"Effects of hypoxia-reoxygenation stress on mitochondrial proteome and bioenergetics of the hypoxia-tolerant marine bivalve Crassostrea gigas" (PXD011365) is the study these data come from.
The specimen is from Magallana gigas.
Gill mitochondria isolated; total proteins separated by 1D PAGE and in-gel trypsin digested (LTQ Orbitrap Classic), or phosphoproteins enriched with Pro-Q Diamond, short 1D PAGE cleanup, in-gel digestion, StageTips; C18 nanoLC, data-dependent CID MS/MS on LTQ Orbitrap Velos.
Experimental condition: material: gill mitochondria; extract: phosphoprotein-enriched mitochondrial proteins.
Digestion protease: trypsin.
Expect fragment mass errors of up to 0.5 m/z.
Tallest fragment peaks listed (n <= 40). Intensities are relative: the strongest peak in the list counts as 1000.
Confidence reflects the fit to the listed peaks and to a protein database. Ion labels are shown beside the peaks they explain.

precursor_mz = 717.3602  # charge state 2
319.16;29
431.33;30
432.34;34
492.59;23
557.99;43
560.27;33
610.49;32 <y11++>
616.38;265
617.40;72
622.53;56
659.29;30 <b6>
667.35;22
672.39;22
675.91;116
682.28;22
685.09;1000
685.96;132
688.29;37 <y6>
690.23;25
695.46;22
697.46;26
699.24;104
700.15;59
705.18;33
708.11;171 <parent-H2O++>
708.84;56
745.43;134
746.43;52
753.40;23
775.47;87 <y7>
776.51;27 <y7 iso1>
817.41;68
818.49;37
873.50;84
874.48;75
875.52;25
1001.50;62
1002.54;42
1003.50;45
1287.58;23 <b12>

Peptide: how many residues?
Number of residues: 13.

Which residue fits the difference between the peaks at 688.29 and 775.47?
Between the peaks lies a gap of 87.18, matching serine (S), for which the residue mass is 87.03.

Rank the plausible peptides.
LTSEEVSQEGQVK
Estimated confidence: 0.99

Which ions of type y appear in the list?
y6, y7 and y11.